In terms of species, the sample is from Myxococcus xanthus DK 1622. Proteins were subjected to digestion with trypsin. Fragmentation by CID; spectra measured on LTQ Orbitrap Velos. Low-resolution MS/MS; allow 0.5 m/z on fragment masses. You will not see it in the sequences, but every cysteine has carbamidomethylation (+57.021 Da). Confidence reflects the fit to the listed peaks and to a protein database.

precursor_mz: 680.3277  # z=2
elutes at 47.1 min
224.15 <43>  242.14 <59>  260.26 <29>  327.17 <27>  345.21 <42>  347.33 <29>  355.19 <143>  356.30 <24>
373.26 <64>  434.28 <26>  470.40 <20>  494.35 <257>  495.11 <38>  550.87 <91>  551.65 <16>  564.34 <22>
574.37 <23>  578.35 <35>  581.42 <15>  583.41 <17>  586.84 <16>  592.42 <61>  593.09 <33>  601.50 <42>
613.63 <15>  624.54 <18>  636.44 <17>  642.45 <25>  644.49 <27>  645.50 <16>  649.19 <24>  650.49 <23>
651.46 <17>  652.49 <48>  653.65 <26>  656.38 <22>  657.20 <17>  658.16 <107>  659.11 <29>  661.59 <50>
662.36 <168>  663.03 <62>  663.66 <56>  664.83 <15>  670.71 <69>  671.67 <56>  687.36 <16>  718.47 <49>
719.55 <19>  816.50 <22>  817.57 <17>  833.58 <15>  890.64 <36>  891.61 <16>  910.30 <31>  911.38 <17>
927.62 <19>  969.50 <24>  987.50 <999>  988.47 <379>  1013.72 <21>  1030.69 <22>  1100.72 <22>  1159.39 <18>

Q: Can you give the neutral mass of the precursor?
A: 1358.641 Da, calculated as (m/z − 1.00728) × 2.

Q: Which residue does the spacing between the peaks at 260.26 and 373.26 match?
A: The separation is 113.00, consistent with leucine or isoleucine (L/I) at residue mass 113.08.

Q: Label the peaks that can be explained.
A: y3 (347.33), y5 (574.37), y6 (661.59), y7 (718.47), y9 (890.64), y10 (987.50), y10++ (494.35), y11 (1100.72), y11++ (550.87), y12++ (601.50), b3 (260.26), b4 (373.26), b7 (642.45), b11 (1013.72), y6-NH3 (644.49), y8-NH3 (816.50), y10-H2O (969.50), b3-H2O (242.14), b4-H2O (355.19), a4 (345.21), b4-H2O 13C (356.30), y7 13C (719.55), y9 13C (891.61), y10 13C (988.47)

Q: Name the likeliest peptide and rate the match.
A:
1) ASTLPGDGSNLGDR, probability 0.99

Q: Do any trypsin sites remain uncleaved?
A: No missed sites.

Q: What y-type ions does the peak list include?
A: y3, y5, y6, y7, y9, y10, y11 and y12.

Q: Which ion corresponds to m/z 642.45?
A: At m/z 642.45: b7, corresponding to the first 7 residues (ASTLPGD), charge 1+.

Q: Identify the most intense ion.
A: For m/z 987.50, the assignment is y10: the last 10 residues (PGDGSNLGDR), charge 1+.